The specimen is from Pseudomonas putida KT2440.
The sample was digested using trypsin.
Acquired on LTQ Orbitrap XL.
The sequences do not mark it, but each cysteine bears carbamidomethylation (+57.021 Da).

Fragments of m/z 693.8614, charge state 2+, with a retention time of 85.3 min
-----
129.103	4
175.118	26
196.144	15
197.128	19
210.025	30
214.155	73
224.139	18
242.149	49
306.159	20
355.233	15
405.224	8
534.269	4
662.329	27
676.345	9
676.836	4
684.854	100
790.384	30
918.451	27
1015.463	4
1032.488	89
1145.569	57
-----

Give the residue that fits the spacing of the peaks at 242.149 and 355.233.
The separation is 113.084, consistent with leucine or isoleucine (L/I) at residue mass 113.084.

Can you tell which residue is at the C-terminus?
Arginine, i.e. R.

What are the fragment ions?
y1 +R 175.12, y2 +M 306.16, y3 +V 405.22, y4 +E 534.27, y5 +Q 662.33, y6 +Q 790.38, y7 +Q 918.45, y8 +N 1032.49, y9 +I 1145.57, b2 +QL 242.15, b3 +I 355.23, y8-NH3 1015.46, b2-H2O 224.14, a2 214.16, prec-H2O(2+) 684.85

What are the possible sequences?
QLINQQQEVMR
Match probability: 99%